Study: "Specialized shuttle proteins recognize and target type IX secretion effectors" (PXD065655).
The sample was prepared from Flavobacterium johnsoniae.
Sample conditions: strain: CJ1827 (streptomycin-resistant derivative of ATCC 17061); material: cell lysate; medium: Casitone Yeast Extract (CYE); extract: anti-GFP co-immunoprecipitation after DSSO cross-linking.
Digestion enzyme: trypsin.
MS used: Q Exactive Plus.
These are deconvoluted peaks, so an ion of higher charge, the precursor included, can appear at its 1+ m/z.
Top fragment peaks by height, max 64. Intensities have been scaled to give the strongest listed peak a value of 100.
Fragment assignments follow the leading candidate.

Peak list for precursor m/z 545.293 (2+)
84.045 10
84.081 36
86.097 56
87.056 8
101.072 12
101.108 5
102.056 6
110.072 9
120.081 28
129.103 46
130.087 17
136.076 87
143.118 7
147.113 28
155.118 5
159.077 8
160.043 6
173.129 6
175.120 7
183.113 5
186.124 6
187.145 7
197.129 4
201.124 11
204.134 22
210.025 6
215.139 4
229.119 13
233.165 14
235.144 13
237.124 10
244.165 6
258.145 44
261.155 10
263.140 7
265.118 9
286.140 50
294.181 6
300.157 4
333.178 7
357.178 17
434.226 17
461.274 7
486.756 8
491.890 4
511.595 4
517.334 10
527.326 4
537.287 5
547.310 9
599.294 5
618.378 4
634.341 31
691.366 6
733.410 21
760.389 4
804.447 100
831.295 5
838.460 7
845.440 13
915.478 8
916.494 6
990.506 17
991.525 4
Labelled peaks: Imm-E-H2O (84.045), Imm-K-NH3 (84.081), Imm-L/I (86.097), Imm-K (101.108), Imm-E (102.056), y1-H2O (129.103), y1-NH3 (130.087), y1 (147.113), int TG (159.077), int SL-CO (173.129), int SL-H2O (183.113), int LT-CO (187.145), int LT-H2O (197.129), int SL (201.124), int LT (215.139), a2 (258.145), b2 (286.140), y3 (333.178), b3 (357.178), y4 (434.226), y9-H2O 2+ (486.756), y5 (547.310), y6 (634.341), y7 (733.410), y8 (804.447), y9 (990.506)
Sequences that fit:
#1 VE[+57.0215]AVSLTGEK: 0.70
#2 [+57.0215]-VEAVSLTGEK: 0.20
Taxon: Flavobacterium johnsoniae
Observed mass: 1088.571 Da